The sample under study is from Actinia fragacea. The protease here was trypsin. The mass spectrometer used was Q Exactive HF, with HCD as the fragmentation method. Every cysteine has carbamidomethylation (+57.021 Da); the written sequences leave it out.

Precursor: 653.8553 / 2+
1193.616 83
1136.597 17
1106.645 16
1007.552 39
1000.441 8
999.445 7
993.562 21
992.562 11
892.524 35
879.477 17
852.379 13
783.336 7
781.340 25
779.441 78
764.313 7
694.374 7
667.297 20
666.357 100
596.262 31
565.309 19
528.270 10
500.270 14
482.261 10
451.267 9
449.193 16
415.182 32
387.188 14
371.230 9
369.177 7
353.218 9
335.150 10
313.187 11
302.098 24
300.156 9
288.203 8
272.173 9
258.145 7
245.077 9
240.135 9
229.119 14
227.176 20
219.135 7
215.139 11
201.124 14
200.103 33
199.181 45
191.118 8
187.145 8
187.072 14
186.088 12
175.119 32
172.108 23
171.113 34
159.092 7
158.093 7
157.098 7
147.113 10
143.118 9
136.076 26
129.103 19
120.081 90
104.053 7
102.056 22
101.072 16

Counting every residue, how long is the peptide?
Length: 11 residues.

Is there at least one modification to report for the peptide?
Nope.

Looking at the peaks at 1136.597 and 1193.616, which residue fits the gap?
The separation is 57.019, consistent with glycine (G) at residue mass 57.021.

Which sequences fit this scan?
IGEDLITNYIR
Estimated confidence: 99%
Also possible: none

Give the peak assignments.
666.357: y5+ | 1193.616: y10+ | 779.441: y6+ | 199.181: int(LI-CO) | 1007.552: y8+ | 892.524: y7+ | 171.113: b2+ | 175.119: y1+ | 415.182: b4+ | 136.076: imm. Y | 302.098: int(GED) | 102.056: imm. E | 227.176: int(LI) | 565.309: y4+ | 1136.597: y9+ | 201.124: int(DL-CO) | 187.072: int(GE) | 229.119: int(DL) | 387.188: a4+ | 500.270: a5+ | 215.139: int(IT) | 528.270: b5+ | 245.077: int(ED) | 143.118: a2+ | 300.156: b3+ | 451.267: y3+ | 288.203: y2+ | 187.145: int(IT-CO) | 158.093: y1-NH3+

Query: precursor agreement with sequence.
Computed m/z 653.8537, giving +2.4 ppm error.

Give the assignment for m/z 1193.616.
The signal at m/z 1193.616 corresponds to y10+, namely the last 10 residues (GEDLITNYIR), charge 1+.

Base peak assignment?
mz=666.357; ion=y5+; description=the last 5 residues (TNYIR), charge 1+